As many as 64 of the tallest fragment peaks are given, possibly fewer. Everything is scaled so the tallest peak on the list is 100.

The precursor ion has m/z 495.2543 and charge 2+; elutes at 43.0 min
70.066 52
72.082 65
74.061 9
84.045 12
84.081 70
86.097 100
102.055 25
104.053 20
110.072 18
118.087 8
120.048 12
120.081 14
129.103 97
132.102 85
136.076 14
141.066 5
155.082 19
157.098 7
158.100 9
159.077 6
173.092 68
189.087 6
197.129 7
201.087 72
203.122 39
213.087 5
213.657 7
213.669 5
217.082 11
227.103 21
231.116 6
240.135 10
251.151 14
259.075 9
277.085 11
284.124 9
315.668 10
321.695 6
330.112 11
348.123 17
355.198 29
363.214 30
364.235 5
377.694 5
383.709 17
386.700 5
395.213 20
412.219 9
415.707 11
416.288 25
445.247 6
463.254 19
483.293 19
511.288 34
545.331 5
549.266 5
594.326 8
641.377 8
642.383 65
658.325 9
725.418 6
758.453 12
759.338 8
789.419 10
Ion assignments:
- 132.102: y1
- 416.288: y4
- 545.331: y5
- 642.383: y6
- 321.695: y6 2+
- 789.419: y7
- 395.213: y7 2+
- 201.087: b2
- 348.123: b3
- 759.338: b7
- 725.418: y7-CH4SO
- 363.214: y7-CH4SO 2+
- 386.700: y7-NH3 2+
- 284.124: b3-CH4SO
- 330.112: b3-H2O
- 173.092: a2
- 463.254: parent-CH4SO 2+
- 129.103: int. GV-CO
- 157.098: int. GV
- 227.103: int. PE
- 259.075: int. EM(ox)-H2O
- 277.085: int. EM(ox)
- 355.198: int. PEK
- 412.219: int. PEKG
- 511.288: int. PEKGV
- 70.066: imm. P
- 72.082: imm. V
- 84.045: imm. E-H2O
- 84.081: imm. K-NH3
- 86.097: imm. L/I
- 102.055: imm. E
- 104.053: imm. M
First choice: AEM(ox)PEKGVL, probability 99%
PTMs: oxidation on M3
Theoretical neutral mass: 988.4899 Da
Precursor mass error: +4.2 ppm
Explained intensity: 75%
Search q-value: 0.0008
Stretches of unproven order: A1-E2, K6-G7

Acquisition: organism=Homo sapiens. The peptides were not produced by a protease digestion step. MS instrument: Q Exactive HF | fragmentation: HCD.